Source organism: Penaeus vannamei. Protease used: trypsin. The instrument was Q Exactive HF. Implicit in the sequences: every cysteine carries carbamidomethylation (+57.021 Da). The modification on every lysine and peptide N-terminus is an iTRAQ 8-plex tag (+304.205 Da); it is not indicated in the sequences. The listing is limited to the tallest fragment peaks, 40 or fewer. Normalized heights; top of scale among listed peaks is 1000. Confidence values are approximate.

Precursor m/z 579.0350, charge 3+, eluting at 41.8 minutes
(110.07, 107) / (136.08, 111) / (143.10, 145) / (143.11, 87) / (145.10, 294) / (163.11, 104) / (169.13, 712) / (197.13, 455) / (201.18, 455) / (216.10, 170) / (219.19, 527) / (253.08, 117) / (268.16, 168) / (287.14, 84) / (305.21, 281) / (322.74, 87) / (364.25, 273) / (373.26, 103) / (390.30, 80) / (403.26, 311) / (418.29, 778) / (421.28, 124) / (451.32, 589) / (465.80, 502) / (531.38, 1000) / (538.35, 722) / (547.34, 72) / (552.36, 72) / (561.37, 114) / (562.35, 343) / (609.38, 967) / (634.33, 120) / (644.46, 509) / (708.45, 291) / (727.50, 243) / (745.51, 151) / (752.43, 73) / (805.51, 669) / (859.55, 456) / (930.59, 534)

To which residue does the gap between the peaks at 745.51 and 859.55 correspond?
The spacing of 114.04 matches asparagine (N), whose residue mass is 114.04.

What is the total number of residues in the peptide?
Peptide length = 11 residues.

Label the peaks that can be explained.
y1 +K 451.32; y2 +S 538.35; y3 +A 609.38; y4 +V 708.45; y5 +P 805.51; y5 2+ 403.26; b1 +L 418.29; b2 +L 531.38; b3 +L 644.46; b4 +T 745.51; b5 +N 859.55; b6 +A 930.59; b4-H2O 727.50; a1 390.30; internal PV-CO 169.13; internal PV 197.13; internal TN 216.10; internal APV 268.16; internal TNA 287.14; tag ion 305.21

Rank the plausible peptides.
LLLTNAPVASK
Estimated probability: 0.99

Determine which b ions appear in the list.
b1, b2, b3, b4, b5 and b6.

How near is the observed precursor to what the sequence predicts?
The theoretical value, m/z 579.0361, yields a relative error of -1.9 ppm.

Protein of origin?
Actin-related protein 2/3 complex subunit 5 (C7M84_020471, A0A423SBZ4), residues 57 to 67.

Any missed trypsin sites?
No missed sites.